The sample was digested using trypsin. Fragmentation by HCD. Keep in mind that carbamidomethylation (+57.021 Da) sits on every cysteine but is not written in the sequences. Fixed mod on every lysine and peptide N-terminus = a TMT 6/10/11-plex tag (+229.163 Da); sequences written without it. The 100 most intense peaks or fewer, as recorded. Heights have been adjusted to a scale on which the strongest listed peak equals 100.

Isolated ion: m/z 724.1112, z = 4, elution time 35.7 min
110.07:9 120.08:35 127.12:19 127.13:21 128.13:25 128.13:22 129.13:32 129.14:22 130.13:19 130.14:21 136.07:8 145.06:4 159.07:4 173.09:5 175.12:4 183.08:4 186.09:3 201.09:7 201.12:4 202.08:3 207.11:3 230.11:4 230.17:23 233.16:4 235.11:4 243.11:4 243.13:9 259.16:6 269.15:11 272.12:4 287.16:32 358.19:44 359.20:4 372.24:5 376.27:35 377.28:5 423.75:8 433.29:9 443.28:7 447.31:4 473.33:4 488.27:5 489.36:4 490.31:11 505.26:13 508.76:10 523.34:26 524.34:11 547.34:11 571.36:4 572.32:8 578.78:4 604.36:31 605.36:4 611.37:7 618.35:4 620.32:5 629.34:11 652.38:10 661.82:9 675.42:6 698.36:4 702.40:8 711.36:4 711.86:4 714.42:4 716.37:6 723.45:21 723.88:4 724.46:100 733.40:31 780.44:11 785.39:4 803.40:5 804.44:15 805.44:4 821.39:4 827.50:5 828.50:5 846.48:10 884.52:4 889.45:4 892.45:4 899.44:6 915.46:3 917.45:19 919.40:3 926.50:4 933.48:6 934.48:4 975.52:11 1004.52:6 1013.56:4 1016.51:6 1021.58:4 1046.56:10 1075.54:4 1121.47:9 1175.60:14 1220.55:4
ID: AAAEGSSNVFSMFDQTQIQEFK (0.99)
Chemical formula: C122[13C]8H199N29[15N]2O41S; Theoretical neutral mass: 2892.4370 Da; Precursor mass error: -7.3 ppm; Explained intensity: 40%; Precursor neutral mass: 2892.416 Da
Peak identities: imm. F 120.08 | y1 376.27 | reporter ion 129.13 | y2 523.34 | reporter ion 128.13 | intact tag 230.17 | reporter ion 129.14 | reporter ion 128.13 | reporter ion 127.13 | reporter ion 130.14 | reporter ion 127.12 | reporter ion 130.13 | b8 917.45 | b5 629.34 | y2+i 524.34 | y4 780.44 | y3 652.38 | b4 572.32 | b3 443.28 | b6 716.37 | b8-18 899.44 | b9 1016.51 | y1+i 377.28 | b2 372.24 | b7 803.40 | b6-18 698.36 | b7-18 785.39 | y6 1021.58 | a8 889.45 | int. AAE 272.12